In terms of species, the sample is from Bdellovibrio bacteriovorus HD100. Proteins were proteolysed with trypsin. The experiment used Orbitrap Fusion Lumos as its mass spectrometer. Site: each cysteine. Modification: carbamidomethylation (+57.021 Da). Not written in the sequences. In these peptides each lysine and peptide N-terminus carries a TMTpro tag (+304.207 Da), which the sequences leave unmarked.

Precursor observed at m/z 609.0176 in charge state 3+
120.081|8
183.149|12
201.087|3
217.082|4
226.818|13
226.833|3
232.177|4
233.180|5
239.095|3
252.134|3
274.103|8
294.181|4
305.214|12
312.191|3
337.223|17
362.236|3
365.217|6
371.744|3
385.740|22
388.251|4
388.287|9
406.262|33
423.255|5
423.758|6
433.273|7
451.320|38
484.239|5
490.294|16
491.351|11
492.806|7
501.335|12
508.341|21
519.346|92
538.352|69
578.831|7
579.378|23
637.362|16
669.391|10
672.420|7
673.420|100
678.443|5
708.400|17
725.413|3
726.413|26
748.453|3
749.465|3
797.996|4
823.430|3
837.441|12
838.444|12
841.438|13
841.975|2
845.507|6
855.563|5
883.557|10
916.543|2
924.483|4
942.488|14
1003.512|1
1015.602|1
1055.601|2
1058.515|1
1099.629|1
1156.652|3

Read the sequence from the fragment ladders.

With a charge of 3+, the precursor at m/z 609.0176 amounts to 1824.031 Da as a neutral molecule.

y ladder from the C-terminus, baseline water + proton = 19.018:
y1 451.320: +432.302 = K(+304.21)
y2 538.352: +87.032 = S
y3 669.391: +131.039 = M
y4 726.413: +57.022 = G
y5 841.438: +115.025 = D
y6 942.488: +101.050 = T
MH+ minus the last y ion: 882.55 = an unread stretch

b ladder, read from the N-terminal end, beginning with a proton (1.007):
b1 406.262: +405.255 = T with the terminal +304.21
b2 519.346: +113.084 = L/I
b4 673.420: +154.074 = a gap that could be G + P
b6 883.557: +210.137 = a gap that could be L/I + P
b8 1099.629: +216.072 = a gap that could be D + T, or E + S
b9 1156.652: +57.023 = G
Gap between the last b ion and the whole peptide (MH+, less water): 650.38 = an unread stretch

Together the steps give TL[gap 154.074][gap 210.137]TDGMSK, with each open stretch written as its mass. L is written for L/I.

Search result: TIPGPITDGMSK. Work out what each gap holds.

The gap of 154.074 is PG, calculated 154.074.
The gap of 210.137 is PI, calculated 210.137.
Total: 1824.031 Da calculated, 1824.031 Da from the precursor.

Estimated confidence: 0.99
Ions assigned:
| m/z | ion |
|---|---|
| 451.320 | y_1 |
| 538.352 | y_2 |
| 669.391 | y_3 |
| 726.413 | y_4 |
| 841.438 | y_5 |
| 942.488 | y_6 |
| 406.262 | b_1 |
| 519.346 | b_2 |
| 673.420 | b_4 |
| 883.557 | b_6 |
| 1099.629 | b_8 |
| 1156.652 | b_9 |
| 708.400 | y_4-H2O |
| 823.430 | y_5-H2O |
| 924.483 | y_6-H2O |
| 501.335 | b_2-H2O |
| 491.351 | a_2 |
| 855.563 | a_6 |
| 217.082 | int. TD |
| 252.134 | int. PGP |
| 274.103 | int. TDG |
| 294.181 | int. PIT-H2O |
| 312.191 | int. PIT |
| 365.217 | int. IPGP |
| 484.239 | int. PITDG |
| 305.214 | intact tag |